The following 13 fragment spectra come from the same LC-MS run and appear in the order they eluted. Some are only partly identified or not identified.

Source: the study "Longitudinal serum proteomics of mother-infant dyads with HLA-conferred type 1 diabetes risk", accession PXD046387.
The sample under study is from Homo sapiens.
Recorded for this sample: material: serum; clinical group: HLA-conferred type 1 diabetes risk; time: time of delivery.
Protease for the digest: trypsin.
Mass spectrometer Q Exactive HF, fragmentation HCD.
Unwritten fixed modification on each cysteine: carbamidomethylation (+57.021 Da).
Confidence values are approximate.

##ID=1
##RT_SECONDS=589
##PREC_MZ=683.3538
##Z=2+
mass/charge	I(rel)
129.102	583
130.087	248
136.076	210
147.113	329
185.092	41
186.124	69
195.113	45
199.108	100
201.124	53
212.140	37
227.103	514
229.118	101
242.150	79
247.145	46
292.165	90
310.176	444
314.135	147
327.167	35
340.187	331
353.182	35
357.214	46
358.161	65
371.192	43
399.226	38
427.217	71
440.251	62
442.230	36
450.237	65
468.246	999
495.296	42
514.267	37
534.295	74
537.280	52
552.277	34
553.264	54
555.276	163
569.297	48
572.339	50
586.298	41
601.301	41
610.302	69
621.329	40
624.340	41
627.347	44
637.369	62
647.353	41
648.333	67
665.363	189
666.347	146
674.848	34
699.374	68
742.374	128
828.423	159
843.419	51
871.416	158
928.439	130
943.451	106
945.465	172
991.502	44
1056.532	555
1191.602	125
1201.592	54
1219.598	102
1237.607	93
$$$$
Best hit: KAQDVVSNVN(+0.98)YK
Probability correct: 0.25
Lower-ranked matches: KAQDVVSN(+0.98)VNYK (0.15); KAQ(+0.98)DVVSNVNYK (0.10)
Ions assigned (top candidate): 129.102 is y1-18; 130.087 is y1-17; 136.076 is imm. Y; 147.113 is y1; 292.165 is y2-18; 310.176 is y2; 442.230 is internal-QDVV; 601.301 is b11-18^2; 610.302 is b11^2; 624.340 is b6-17; 674.848 is precursor-17^2; 1056.532 is b10; 1191.602 is a11; 1201.592 is b11-18; 1219.598 is b11; 1237.607 is y11

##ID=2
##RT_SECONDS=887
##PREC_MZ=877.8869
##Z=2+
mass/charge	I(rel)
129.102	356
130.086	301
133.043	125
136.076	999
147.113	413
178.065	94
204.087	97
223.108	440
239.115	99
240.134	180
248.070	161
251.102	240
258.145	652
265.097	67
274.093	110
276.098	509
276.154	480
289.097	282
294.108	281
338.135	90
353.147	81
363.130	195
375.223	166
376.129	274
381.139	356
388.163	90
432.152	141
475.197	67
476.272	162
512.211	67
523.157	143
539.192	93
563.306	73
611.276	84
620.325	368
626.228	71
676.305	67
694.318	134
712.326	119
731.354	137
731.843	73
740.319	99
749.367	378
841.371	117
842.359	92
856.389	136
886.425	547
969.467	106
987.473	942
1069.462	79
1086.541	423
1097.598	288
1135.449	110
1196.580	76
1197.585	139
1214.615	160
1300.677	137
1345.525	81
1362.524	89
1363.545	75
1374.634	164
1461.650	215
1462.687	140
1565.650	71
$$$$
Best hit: (+43.01)-SYSCQVTHEGSTVEK
Probability correct: 0.90
Mods: carbamylation on the N-terminus
Monoisotopic mass: 1753.7577 Da
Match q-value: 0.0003
Ions assigned: 129.102 is y1-18; 130.086 is y1-17; 133.043 is imm. C(cam); 136.076 is imm. Y; 147.113 is y1; 223.108 is internal-YS-28; 239.115 is internal-TH; 248.070 is internal-SC; 251.102 is internal-YS; 258.145 is y2-18; 276.098 is b2-18; 276.154 is y2; 289.097 is internal-CQ; 294.108 is b2; 353.147 is a3; 363.130 is b3-18; 375.223 is y3; 376.129 is internal-SCQ; 381.139 is b3; 388.163 is internal-CQV; 475.197 is internal-SCQV; 476.272 is y4; 523.157 is b4-18; 539.192 is internal-YSCQ; 563.306 is y5; 620.325 is y6; 731.354 is y7-18; 740.319 is b13^2; 749.367 is y7; 886.425 is y8; 969.467 is y9-18; 987.473 is y9; 1086.541 is y10; 1135.449 is b9; 1196.580 is y11-18; 1197.585 is y11-17; 1362.524 is b12-18; 1374.634 is y12; 1461.650 is y13

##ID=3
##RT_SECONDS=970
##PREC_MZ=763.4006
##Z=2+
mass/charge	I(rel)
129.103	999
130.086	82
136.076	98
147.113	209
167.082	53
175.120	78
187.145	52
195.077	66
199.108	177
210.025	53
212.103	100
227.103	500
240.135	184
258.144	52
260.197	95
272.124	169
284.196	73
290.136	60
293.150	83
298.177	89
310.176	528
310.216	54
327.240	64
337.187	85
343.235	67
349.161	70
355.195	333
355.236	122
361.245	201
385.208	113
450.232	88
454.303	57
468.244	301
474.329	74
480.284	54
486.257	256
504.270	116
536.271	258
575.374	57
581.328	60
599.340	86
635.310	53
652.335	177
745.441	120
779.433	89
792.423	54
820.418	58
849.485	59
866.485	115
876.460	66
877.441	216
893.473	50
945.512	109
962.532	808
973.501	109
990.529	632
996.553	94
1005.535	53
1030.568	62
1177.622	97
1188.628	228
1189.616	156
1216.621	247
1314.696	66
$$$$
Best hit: PNHFRPAGLPEKY
Probability correct: 0.99
Mods: none
Monoisotopic mass: 1524.7837 Da
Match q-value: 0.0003
Specificity: one end was not made by the enzyme
Ions assigned: 136.076 is imm. Y; 195.077 is b2-17; 212.103 is b2; 293.150 is y2-17; 310.176 is y2; 337.187 is internal-PEK-18; 349.161 is b3; 355.195 is internal-PEK; 536.271 is y4; 635.310 is b5-17; 652.335 is b5; 792.423 is a7; 820.418 is b7; 877.441 is b8; 962.532 is a9; 973.501 is b9-17; 990.529 is b9; 1030.568 is y9; 1188.628 is a11; 1216.621 is b11; 1314.696 is y11

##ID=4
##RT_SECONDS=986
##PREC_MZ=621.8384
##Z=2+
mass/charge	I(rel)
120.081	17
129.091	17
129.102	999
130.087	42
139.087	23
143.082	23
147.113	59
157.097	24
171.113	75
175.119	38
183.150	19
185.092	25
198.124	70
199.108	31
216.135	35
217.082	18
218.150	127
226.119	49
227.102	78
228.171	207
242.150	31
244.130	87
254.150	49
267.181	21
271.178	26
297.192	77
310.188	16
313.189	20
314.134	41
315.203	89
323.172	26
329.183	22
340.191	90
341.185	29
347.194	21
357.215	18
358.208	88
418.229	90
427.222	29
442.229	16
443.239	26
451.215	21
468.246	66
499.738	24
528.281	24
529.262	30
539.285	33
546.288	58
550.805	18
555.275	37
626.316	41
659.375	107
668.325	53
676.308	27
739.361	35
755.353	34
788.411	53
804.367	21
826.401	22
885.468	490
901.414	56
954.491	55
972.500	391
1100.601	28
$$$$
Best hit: (+43.01)-VKSPELQAEAK
Probability correct: 0.90
Mods: carbamylation on the N-terminus
Monoisotopic mass: 1241.6616 Da
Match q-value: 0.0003
Ions assigned: 129.102 is y1-18; 130.087 is y1-17; 143.082 is b1; 147.113 is y1; 157.097 is internal-SP-28; 185.092 is internal-SP; 198.124 is internal-KS-18; 199.108 is internal-PE-28; 216.135 is internal-KS; 218.150 is y2; 227.102 is internal-PE; 242.150 is internal-LQ; 254.150 is b2-17; 271.178 is b2; 313.189 is internal-KSP; 314.134 is internal-SPE; 329.183 is y3-18; 341.185 is b3-17; 347.194 is y3; 358.208 is b3; 418.229 is y4; 427.222 is internal-SPEL; 442.229 is internal-KSPE; 443.239 is y8^2; 468.246 is internal-PELQ; 528.281 is y5-18; 529.262 is y5-17; 539.285 is internal-PELQA; 546.288 is y5; 550.805 is y10^2; 659.375 is y6; 668.325 is internal-PELQAE; 788.411 is y7; 885.468 is y8; 954.491 is y9-18; 972.500 is y9; 1100.601 is y10

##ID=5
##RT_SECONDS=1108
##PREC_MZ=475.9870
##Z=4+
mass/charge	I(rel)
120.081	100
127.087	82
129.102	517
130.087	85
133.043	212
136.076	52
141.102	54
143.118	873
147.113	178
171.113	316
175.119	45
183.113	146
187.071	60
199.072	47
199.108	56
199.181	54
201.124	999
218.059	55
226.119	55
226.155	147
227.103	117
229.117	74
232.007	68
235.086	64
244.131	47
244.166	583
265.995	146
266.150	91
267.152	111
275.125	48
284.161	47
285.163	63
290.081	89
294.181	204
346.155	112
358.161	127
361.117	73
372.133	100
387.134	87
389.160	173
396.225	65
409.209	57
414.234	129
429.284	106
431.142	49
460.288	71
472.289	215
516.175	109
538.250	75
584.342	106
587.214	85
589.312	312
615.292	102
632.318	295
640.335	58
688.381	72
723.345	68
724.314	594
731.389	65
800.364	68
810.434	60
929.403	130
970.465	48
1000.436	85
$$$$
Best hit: AVGDKLPECEAVCGK(+43.01)PK
Probability correct: 0.90
Mods: carbamylation on K15
Monoisotopic mass: 1899.9183 Da
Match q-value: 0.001
Ions assigned: 129.102 is y1-18; 130.087 is y1-17; 133.043 is imm. C(cam); 143.118 is a2; 147.113 is y1; 171.113 is b2; 226.155 is y2-18; 244.166 is y2; 284.161 is b6-17^2; 361.117 is internal-CEA; 387.134 is internal-PEC; 389.160 is internal-CGK(+43.01); 414.234 is internal-GDKL; 472.289 is y4; 516.175 is internal-PECE; 584.342 is b6; 587.214 is internal-PECEA; 615.292 is y5-17; 632.318 is y5; 731.389 is y6; 810.434 is b8; 970.465 is b9

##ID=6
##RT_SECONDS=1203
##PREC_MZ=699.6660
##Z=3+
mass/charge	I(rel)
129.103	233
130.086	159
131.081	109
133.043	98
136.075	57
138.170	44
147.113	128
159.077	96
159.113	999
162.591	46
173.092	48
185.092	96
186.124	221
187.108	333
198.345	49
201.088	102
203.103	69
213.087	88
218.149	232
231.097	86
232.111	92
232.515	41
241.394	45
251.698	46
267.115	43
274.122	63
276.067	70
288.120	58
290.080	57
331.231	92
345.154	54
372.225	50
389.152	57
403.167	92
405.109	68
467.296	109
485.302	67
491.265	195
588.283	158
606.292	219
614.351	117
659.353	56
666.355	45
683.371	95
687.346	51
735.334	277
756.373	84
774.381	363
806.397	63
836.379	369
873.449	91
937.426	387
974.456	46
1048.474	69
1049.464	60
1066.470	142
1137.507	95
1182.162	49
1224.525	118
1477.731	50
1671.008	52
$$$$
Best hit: SVGKIECVSAETTEDCIAK
Probability correct: 0.99
Mods: only the fixed ones
Monoisotopic mass: 2095.9766 Da
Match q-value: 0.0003
Specificity: one end was not made by the enzyme
Ions assigned: 129.103 is y1-18; 130.086 is y1-17; 131.081 is internal-SA-28; 133.043 is imm. C(cam); 147.113 is y1; 159.077 is internal-SA; 159.113 is a2; 173.092 is internal-AE-28; 185.092 is internal-TT-18; 186.124 is internal-GK; 187.108 is b2; 201.088 is internal-AE; 203.103 is internal-TT; 213.087 is internal-ET-18; 218.149 is y2; 231.097 is internal-ET; 274.122 is internal-CI; 288.120 is internal-SAE; 290.080 is internal-EC; 331.231 is y3; 372.225 is b4; 403.167 is internal-IEC; 405.109 is internal-EDC; 467.296 is b5-18; 485.302 is b5; 491.265 is y4; 588.283 is y5-18; 606.292 is y5; 614.351 is b6; 735.334 is y6; 756.373 is b7-18; 774.381 is b7; 836.379 is y7; 873.449 is b8; 937.426 is y8; 1066.470 is y9; 1137.507 is y10; 1224.525 is y11

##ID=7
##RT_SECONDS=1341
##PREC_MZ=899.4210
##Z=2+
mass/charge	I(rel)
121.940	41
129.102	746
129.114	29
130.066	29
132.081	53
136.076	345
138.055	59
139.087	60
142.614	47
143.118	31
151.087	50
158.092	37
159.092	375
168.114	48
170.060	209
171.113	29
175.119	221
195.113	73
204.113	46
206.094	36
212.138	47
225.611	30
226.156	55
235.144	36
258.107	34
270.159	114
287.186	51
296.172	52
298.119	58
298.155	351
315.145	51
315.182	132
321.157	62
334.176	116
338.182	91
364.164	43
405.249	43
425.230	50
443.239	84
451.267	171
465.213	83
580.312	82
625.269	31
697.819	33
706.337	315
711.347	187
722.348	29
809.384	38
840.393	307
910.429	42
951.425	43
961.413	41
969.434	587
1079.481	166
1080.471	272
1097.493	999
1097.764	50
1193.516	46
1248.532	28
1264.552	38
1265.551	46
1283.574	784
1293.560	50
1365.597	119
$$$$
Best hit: LGYVTAD(-18.01)GETSGSITCGK
Probability correct: 0.30
Lower-ranked matches: LGYVTADGE(-18.01)TSGSITCGK (0.05)
Ions assigned (top candidate): 129.102 is y1-18; 136.076 is imm. Y; 143.118 is a2; 171.113 is b2; 334.176 is b3; 364.164 is y3; 465.213 is y4; 722.348 is y7; 809.384 is y8; 910.429 is y9; 1079.481 is y11-17; 1193.516 is y12; 1264.552 is y13; 1265.551 is y13 iso1; 1365.597 is y14

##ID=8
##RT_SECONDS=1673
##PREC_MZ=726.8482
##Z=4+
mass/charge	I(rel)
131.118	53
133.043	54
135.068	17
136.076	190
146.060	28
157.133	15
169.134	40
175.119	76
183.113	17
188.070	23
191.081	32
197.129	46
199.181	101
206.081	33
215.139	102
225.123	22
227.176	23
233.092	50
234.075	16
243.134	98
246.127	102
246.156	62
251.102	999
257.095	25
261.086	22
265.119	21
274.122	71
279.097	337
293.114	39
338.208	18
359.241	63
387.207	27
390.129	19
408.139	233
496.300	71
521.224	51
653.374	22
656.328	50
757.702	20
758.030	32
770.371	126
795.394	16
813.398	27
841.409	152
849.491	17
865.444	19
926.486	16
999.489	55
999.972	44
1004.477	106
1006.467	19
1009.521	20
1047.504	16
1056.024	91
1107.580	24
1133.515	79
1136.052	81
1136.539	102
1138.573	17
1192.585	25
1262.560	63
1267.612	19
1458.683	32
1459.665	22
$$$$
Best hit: DYELLCLD(-18.01)GTRKPVEEYANCHLAR
Probability correct: 0.55
Lower-ranked matches: DYELLCLDGT(-18.01)RKPVEEYANCHLAR (0.25)
Ions assigned (top candidate): 133.043 is imm. C(cam); 136.076 is imm. Y; 169.134 is internal-PV-28; 175.119 is y1; 197.129 is internal-PV; 199.181 is internal-LL-28; 215.139 is internal-EL-28; 225.123 is internal-EL-18; 227.176 is internal-LL; 243.134 is internal-EL; 246.127 is internal-LC-28; 246.156 is y2; 251.102 is a2; 261.086 is b2-18; 265.119 is internal-YE-28; 274.122 is internal-LC; 279.097 is b2; 293.114 is internal-YE; 359.241 is y3; 387.207 is internal-LLC; 390.129 is b3-18; 408.139 is b3; 496.300 is y4; 521.224 is b4; 656.328 is y5; 757.702 is y19^3; 758.030 is y19^3 iso1; 770.371 is y6; 795.394 is y20^3; 813.398 is b14-17^2; 841.409 is y7; 999.489 is y17^2; 1004.477 is y8; 1047.504 is y18-17^2; 1056.024 is y18^2; 1133.515 is y9; 1136.052 is y19^2; 1192.585 is y20^2; 1262.560 is y10; 1458.683 is y12

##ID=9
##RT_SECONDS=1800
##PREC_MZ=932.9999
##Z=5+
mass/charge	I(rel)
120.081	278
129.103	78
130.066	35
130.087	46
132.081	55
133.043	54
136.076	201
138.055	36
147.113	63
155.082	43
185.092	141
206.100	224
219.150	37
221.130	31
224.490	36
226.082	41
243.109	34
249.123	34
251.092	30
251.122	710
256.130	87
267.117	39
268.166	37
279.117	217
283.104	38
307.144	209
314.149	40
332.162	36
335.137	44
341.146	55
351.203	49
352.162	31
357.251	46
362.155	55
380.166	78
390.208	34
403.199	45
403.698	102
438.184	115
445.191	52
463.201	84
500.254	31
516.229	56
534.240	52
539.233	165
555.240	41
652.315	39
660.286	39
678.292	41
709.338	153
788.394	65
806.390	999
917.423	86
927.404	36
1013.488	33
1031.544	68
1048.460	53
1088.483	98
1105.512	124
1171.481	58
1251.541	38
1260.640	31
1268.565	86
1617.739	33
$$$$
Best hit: MFTTAPDQVDKEDEDFQESNKMHSMNGFMYGNQPGLTMCK isolated at M+2
Probability correct: 0.55
Lower-ranked matches: MFTTAPDQVDKEDEDFQESNKMHSMN(+0.98)GFMYGNQPGLTMCK isolated at M+1 (0.25); MFTTAPDQ(+0.98)VDKEDEDFQESNKMHSMNGFMYGNQPGLTMCK isolated at M+1 (0.05)
Ions assigned (top candidate): 120.081 is imm. F; 129.103 is y1-18; 130.087 is y1-17; 133.043 is imm. C(cam); 136.076 is imm. Y; 147.113 is y1; 155.082 is internal-PG; 221.130 is internal-FT-28; 243.109 is internal-NQ; 249.123 is internal-FT; 251.122 is a2; 268.166 is internal-PGL; 279.117 is b2; 307.144 is y2; 335.137 is internal-YGN; 341.146 is internal-PDQ; 362.155 is b3-18; 380.166 is b3; 403.199 is internal-GLTM; 403.698 is y7^2; 438.184 is y3; 463.201 is b4-18; 500.254 is internal-PGLTM; 534.240 is b5-18; 539.233 is y4; 555.240 is internal-PDQVD; 652.315 is y5; 660.286 is internal-PGLTMC; 709.338 is y6; 806.390 is y7; 917.423 is y8-17; 1105.512 is y10; 1251.541 is y11-17

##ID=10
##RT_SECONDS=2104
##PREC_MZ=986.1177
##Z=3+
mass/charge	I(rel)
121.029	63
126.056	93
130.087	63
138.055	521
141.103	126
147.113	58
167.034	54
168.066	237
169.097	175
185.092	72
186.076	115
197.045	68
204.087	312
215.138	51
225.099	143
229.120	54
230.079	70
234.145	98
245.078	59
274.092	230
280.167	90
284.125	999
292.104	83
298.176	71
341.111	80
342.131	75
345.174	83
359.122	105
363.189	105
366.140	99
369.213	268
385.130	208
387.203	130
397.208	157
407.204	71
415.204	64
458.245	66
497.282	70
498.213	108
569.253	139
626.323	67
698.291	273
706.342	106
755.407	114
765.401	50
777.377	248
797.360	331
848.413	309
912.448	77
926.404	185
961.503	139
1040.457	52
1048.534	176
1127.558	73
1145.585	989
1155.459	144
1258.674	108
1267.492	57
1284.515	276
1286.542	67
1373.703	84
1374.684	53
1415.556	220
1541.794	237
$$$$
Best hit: SHCIAEVENDEMPADLPSLAAD(-18.01)FVESK
Probability correct: 0.85
Mods: dehydration on D22
Monoisotopic mass: 2955.3266 Da
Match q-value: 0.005
Ions assigned: 130.087 is y1-17; 141.103 is internal-PA-28; 147.113 is y1; 169.097 is internal-PA; 185.092 is internal-PS; 225.099 is b2; 229.120 is internal-EV; 230.079 is internal-ND; 234.145 is y2; 245.078 is internal-DE; 280.167 is internal-LPS-18; 284.125 is internal-PAD; 298.176 is internal-LPS; 341.111 is internal-END-18; 345.174 is y3-18; 359.122 is internal-END; 363.189 is y3; 369.213 is internal-PSLA; 385.130 is b3; 397.208 is internal-PADL; 498.213 is b4; 569.253 is b5; 698.291 is b6; 706.342 is y6; 777.377 is y7; 797.360 is b7; 848.413 is y8; 926.404 is b8; 961.503 is y9; 1040.457 is b9; 1048.534 is y10; 1127.558 is y11-18; 1145.585 is y11; 1155.459 is b10; 1258.674 is y12; 1267.492 is b11-17; 1284.515 is b11; 1373.703 is y13; 1415.556 is b12; 1541.794 is y15

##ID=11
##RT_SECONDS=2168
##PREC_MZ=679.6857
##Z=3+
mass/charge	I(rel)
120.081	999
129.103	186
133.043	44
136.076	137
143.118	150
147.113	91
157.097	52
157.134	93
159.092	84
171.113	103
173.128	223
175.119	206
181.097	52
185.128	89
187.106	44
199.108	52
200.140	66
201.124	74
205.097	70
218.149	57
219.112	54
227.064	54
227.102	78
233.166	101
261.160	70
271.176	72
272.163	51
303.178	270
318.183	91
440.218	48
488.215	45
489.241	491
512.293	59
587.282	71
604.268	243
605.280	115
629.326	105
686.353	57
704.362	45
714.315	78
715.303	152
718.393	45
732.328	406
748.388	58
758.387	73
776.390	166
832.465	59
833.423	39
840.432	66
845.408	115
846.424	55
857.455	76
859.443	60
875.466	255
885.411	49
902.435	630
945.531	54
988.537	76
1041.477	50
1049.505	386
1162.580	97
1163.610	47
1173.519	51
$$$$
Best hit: (+43.01)-KVEGTAFVIFGIQDGEQR
Probability correct: 0.60
Ions assigned: 120.081 is imm. F; 143.118 is internal-GI-28; 171.113 is internal-GI; 175.119 is y1; 205.097 is internal-FG; 219.112 is internal-AF; 233.166 is internal-IF-28; 261.160 is internal-IF; 271.176 is b2; 303.178 is y2; 318.183 is internal-AFV; 440.218 is b4-17; 489.241 is y4; 604.268 is y5; 629.326 is b6; 714.315 is y6-18; 715.303 is y6-17; 732.328 is y6; 758.387 is b7-18; 776.390 is b7; 845.408 is y7; 857.455 is b8-18; 875.466 is b8; 885.411 is y8-17; 902.435 is y8; 988.537 is b9; 1049.505 is y9; 1162.580 is y10

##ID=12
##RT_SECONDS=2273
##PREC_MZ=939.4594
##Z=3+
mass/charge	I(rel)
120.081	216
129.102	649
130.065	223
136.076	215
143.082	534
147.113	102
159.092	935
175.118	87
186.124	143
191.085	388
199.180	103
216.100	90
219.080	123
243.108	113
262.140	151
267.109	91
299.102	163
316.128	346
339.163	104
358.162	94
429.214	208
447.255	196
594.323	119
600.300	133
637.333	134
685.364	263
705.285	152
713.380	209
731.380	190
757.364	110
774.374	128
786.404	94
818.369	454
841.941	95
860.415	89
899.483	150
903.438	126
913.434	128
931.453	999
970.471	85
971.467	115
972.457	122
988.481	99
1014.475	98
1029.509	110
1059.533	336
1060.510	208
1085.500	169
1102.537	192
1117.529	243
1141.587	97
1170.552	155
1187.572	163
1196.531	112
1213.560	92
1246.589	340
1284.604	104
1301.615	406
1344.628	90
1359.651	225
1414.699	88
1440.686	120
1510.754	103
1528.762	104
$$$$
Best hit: none found

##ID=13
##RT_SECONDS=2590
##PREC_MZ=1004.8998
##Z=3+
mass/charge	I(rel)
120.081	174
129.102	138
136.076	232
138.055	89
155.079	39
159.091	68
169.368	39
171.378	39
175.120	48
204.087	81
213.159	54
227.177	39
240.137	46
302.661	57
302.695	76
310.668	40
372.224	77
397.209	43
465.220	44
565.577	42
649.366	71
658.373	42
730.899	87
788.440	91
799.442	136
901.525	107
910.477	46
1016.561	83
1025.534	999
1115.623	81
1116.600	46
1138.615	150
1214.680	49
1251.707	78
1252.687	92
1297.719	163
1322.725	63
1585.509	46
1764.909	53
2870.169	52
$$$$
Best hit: (+43.01)-VHANPLLIDVVTYLVALIPEPSAQQLR
Probability correct: 0.85
Mods: carbamylation on the N-terminus
Monoisotopic mass: 3011.6808 Da
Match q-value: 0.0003
Ions assigned: 136.076 is imm. Y; 175.120 is y1; 213.159 is internal-LV; 227.177 is internal-LL; 465.220 is b4; 649.366 is b12-18^2; 658.373 is b12^2; 730.899 is b13-18^2; 788.440 is b7; 799.442 is y7; 901.525 is b8; 910.477 is y8-18; 1016.561 is b9; 1025.534 is y9; 1115.623 is b10; 1138.615 is y10; 1214.680 is b11; 1251.707 is y11; 1297.719 is b12-18; 1322.725 is y12